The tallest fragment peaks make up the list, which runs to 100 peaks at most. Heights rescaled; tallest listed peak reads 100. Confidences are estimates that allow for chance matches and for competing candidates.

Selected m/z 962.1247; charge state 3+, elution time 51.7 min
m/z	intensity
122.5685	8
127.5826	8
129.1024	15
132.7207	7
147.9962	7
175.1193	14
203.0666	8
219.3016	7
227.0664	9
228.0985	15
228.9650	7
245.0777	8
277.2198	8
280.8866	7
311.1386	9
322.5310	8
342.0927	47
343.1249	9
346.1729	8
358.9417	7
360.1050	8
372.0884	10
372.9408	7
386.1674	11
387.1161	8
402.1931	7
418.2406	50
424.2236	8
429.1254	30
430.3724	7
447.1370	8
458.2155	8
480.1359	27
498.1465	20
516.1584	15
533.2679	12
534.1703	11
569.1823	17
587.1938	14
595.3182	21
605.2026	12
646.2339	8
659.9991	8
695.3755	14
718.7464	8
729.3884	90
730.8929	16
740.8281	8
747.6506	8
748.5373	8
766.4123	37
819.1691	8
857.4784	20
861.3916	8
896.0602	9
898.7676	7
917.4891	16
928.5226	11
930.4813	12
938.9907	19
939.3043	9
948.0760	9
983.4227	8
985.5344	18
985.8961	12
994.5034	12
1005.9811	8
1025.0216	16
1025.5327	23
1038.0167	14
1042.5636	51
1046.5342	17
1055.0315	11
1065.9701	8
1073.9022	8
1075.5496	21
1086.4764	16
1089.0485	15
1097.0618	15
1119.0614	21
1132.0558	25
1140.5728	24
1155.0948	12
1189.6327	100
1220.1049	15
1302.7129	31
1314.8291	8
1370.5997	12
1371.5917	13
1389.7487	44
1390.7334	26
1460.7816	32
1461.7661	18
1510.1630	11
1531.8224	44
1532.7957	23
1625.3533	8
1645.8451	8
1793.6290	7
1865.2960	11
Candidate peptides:
* EDDSSASTSQSTR[Deamidated]AASIFGGAKPVDTAAR (secure)
Modified residues: citrullination on R13; Elemental formula: C117H190N36O49; Theoretical neutral mass: 2883.3482 Da; Error: +1.4 ppm; Share of listed intensity explained: 58%; Cleavages seen: 21 of 28; From protein: Eukaryotic translation initiation factor 4B (EIF4B, P23588); Position in protein: 344-372; Taxon: Homo sapiens
Matched peaks:
y(1)+ 175.1193
internal-DS 203.0666
b(2)-H2O+ 227.0664
b(2)+ 245.0777
b(3)-H2O+ 342.0927
internal-STR[Deamidated] 346.1729
b(3)+ 360.1050
y(4)+ 418.2406
b(4)-H2O+ 429.1254
b(4)+ 447.1370
b(5)-H2O+ 516.1584
y(5)+ 533.2679
b(5)+ 534.1703
b(6)-H2O+ 587.1938
y(12)++ 595.3182
b(6)+ 605.2026
y(14)++ 695.3755
y(7)+ 729.3884
y(15)++ 730.8929
y(16)++ 766.4123
y(8)+ 857.4784
y(9)+ 928.5226
y(19)-NH3++ 930.4813
y(19)++ 938.9907
y(10)+ 985.5344
y(20)-NH3++ 994.5034
y(11)-NH3+ 1025.5327
y(21)-NH3++ 1038.0167
y(11)+ 1042.5636
y(21)++ 1046.5342
y(22)++ 1097.0618
y(23)-NH3++ 1132.0558
y(23)++ 1140.5728
y(12)+ 1189.6327
y(13)+ 1302.7129
y(14)+ 1389.7487
y(15)+ 1460.7816
y(16)+ 1531.8224

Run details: Source species: Homo sapiens. Conditions of this sample: clinical group: histologically normal; time: adult; material: retina; extract: basic reversed-phase peptide fractionation; method: basic reversed-phase fractionation, LTQ Orbitrap Elite; fraction: 07. Digest: trypsin. Fragmented using HCD.